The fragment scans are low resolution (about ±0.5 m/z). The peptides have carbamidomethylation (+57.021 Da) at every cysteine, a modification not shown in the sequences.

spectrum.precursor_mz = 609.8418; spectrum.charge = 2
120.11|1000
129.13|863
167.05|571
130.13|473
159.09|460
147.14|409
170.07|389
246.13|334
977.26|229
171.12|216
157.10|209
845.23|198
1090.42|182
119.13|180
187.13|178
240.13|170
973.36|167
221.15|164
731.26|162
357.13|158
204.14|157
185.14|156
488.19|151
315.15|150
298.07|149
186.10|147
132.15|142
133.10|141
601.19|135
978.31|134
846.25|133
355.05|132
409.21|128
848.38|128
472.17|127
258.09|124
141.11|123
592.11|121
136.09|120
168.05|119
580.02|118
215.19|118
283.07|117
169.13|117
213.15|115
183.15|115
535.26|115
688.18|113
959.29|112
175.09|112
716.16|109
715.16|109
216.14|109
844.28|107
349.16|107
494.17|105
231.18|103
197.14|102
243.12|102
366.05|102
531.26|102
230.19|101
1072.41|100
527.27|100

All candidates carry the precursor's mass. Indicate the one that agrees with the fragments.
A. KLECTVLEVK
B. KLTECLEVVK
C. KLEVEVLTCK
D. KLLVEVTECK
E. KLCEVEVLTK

KLECTVLEVK, option A.

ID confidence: 99%
Fragment ions: y1-H2O+ 129.13; y1+ 147.14; y2+ 246.13; y4+ 488.19; b4+ 531.26; y6+ 688.18; b6+ 731.26; b7+ 844.28; y7+ 848.38; b8+ 973.36; y8+ 977.26; y8+ 13C 978.31; b9+ 1072.41; y9+ 1090.42